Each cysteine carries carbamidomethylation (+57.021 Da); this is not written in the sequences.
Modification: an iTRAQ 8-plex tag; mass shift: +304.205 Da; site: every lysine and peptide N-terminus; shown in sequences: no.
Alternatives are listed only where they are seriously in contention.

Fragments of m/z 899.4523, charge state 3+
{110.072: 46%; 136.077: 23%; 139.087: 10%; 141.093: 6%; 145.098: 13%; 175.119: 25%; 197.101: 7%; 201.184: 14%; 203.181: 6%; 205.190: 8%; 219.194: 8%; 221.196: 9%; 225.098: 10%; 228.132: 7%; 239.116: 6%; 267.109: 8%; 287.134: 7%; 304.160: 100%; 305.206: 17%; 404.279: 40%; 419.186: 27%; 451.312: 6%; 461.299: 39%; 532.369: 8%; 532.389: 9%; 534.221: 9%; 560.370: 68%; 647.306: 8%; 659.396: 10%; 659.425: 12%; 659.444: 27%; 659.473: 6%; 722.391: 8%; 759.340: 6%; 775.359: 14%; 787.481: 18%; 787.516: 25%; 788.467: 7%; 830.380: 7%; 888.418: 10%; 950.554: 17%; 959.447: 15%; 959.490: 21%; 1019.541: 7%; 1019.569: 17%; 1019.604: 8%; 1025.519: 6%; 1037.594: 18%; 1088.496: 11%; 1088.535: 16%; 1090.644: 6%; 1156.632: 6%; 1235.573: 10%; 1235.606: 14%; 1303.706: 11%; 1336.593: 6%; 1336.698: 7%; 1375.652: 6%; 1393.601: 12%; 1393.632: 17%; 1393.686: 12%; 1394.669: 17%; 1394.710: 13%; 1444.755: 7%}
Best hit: VGVVQYSHEGTFEAIQLDDER
Match probability: 99%
Could also be: none
Calculated monoisotopic mass: 2695.3396 Da; Matched intensity: 65%; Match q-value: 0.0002; Protein: VWFA domain-containing protein (COL6A2, A0ABI8AFK9); Protein positions: 664-684; Precursor neutral mass: 2695.335 Da
Interpreted peaks: imm. H = 110.07, imm. Y = 136.08, y1 = 175.12, internal SH = 225.10, internal VQ = 228.13, internal HE-CO = 239.12, internal HE = 267.11, y2-NH3 = 287.13, y2 = 304.16, b1 = 404.28, y3 = 419.19, b2 = 461.30, a3 = 532.37, y4 = 534.22, b3 = 560.37, y5 = 647.31, b4 = 659.44, b11-H2O^2 = 722.39, y6 = 775.36, y14^2 = 830.38, b6 = 950.55, y8 = 959.49, b7-H2O = 1019.57, b16^2 = 1025.52, b7 = 1037.59, y9 = 1088.54, b8-H2O = 1156.63, y10 = 1235.61, b9 = 1303.71, y12-H2O = 1375.65, y12 = 1393.69, b11-NH3 = 1444.76

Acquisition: organism=Felis catus. Sample conditions: time: 7 days post-infection. Digestion protease: trypsin. Instrument | TripleTOF 5600.